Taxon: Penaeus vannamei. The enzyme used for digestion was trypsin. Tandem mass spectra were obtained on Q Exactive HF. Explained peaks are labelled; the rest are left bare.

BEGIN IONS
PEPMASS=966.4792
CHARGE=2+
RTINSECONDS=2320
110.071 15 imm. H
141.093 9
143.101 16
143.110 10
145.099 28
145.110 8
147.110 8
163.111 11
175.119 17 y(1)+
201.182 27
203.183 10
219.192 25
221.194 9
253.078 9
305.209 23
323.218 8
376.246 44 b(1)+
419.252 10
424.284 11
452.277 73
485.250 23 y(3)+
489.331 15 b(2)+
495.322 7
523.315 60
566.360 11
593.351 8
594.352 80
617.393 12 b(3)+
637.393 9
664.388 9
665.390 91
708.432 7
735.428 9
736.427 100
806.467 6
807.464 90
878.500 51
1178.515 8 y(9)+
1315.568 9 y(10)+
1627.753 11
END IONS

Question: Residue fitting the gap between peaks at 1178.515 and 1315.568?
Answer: Peak-to-peak difference 137.053; matches histidine (H), residue mass 137.059.

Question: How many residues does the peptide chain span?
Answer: Peptide length = 13 residues.

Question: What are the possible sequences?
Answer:
1. (itraq8)-AIQHYEQASDYFR	0.99

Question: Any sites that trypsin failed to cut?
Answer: None were missed.

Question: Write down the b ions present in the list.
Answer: b1, b2 and b3.